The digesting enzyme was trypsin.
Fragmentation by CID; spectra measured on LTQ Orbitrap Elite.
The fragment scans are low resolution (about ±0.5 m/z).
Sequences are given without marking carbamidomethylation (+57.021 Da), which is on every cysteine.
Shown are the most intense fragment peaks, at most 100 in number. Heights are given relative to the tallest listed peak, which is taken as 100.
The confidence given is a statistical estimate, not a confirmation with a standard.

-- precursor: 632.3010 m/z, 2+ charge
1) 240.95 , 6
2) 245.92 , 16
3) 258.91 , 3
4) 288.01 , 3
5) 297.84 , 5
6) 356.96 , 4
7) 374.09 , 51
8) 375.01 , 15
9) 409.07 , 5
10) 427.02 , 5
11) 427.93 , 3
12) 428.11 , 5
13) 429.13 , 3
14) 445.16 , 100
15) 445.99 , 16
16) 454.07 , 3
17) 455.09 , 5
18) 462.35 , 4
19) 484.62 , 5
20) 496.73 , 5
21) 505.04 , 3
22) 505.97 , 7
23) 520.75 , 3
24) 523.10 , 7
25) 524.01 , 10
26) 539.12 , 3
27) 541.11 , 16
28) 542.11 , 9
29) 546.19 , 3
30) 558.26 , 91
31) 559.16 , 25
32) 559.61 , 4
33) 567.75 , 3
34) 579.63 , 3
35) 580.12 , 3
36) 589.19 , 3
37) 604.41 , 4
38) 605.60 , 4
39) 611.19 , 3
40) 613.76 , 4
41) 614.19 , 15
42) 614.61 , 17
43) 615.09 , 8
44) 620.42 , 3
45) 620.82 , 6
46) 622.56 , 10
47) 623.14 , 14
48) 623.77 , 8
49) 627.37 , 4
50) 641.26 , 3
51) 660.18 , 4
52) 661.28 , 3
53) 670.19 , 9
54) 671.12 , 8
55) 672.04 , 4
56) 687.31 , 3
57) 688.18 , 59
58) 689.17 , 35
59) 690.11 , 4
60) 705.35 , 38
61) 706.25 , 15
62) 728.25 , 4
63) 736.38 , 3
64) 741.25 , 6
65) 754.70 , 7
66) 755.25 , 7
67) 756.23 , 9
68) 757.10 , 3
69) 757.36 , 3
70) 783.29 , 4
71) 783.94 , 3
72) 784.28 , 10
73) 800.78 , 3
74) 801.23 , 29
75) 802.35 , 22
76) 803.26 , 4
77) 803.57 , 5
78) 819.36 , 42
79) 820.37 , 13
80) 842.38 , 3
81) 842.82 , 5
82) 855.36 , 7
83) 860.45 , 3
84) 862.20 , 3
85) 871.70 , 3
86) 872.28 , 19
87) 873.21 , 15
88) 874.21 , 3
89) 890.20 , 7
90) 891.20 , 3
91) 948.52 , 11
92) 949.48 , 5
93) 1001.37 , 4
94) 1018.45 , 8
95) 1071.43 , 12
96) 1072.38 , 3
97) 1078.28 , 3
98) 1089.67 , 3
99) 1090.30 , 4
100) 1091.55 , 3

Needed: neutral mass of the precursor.
1262.587 Da, which is the difference m/z − 1.00728 multiplied by 2.

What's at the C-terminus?
The residue is arginine (R).

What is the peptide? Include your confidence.
EGEENFLAQAR - 0.99

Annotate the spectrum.
y4 = 445.16; y5 = 558.26; b6-H2O = 688.18; y3 = 374.09; y7 = 819.36; y6 = 705.35; b7-H2O = 801.23; b8-H2O = 872.28; b5-H2O = 541.11; y4 isotope = 445.99; y3 isotope = 375.01; b6 = 706.25; precursor-H2O 2+ = 623.14; y7 isotope = 820.37; b10-H2O = 1071.43; y8 = 948.52; b9 = 1018.45; b4-H2O = 427.02; y8 isotope = 949.48; b9-NH3 = 1001.37; a3 = 288.01

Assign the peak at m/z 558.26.
The signal at m/z 558.26 corresponds to y5, namely the last 5 residues (LAQAR), charge 1+.

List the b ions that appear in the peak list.
b6 and b9.

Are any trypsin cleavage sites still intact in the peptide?
No.